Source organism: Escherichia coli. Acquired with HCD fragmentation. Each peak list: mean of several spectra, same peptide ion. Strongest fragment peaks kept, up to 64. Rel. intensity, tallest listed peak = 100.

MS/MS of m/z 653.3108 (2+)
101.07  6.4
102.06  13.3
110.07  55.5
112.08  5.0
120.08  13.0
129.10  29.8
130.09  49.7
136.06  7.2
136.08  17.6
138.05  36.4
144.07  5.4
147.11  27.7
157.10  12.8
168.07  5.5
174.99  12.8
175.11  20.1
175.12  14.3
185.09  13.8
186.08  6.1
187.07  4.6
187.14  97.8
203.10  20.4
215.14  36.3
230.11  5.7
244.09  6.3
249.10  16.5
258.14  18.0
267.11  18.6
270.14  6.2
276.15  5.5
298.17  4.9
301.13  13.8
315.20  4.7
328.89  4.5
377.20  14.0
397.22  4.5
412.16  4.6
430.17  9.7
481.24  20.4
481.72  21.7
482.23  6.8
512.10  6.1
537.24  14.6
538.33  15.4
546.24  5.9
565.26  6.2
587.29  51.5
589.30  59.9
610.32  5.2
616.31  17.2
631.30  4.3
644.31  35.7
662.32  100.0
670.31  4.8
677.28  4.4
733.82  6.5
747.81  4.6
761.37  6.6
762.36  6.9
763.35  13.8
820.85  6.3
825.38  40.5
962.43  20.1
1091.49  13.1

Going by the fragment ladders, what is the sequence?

The uncharged mass of the precursor at m/z 653.3108 (2+) is 1304.607 Da.

y series, read from the C-terminus, starting from water plus a proton (19.018):
y1 147.11: +128.09 = K
y2 276.15: +129.04 = E
y3 377.20: +101.05 = T
y5 565.26: +188.06 = a gap consistent with G + M, or S + T
y6 662.32: +97.06 = P
y7 825.38: +163.06 = Y
y8 962.43: +137.05 = H
y9 1091.49: +129.06 = E
Subtract the last y ion from the whole peptide (MH+): 214.12 = a gap consistent with L/I + T

b series, read from the N-terminus, starting from a proton (1.007):
b2 215.14: +214.13 = a gap consistent with L/I + T
b4 481.24: +266.10 = a gap consistent with E + H
b5 644.31: +163.07 = Y

Together the steps give [214.13 Da]EHYP[188.06 Da]TEK, with each open stretch written as its mass.

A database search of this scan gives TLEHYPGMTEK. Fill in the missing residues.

TL accounts for the 214.13 gap (calc. 214.132).
GM accounts for the 188.06 gap (calc. 188.062).
Calculated mass 1304.607 Da; observed 1304.607 Da.

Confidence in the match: high, 99%
Peaks accounted for: 662.32 y6+, 187.14 a2+, 110.07 immonium H, 130.09 y1-NH3+, 825.38 y7+, 215.14 b2+, 644.31 b5+, 129.10 y1-H2O+, 147.11 y1+, 481.72 y8++, 481.24 b4+, 962.43 y8+, 267.11 EH internal, 258.14 y2-H2O+, 136.08 immonium Y, 616.31 a5+, 249.10 EH-H2O internal, 537.24 y9-H2O++, 377.20 y3+, 301.13 HY internal, 102.06 immonium E, 1091.49 y9+, 430.17 EHY internal, 482.23 y8++ M+1, 565.26 y5+, 546.24 y9++, 276.15 y2+, 412.16 EHY-H2O internal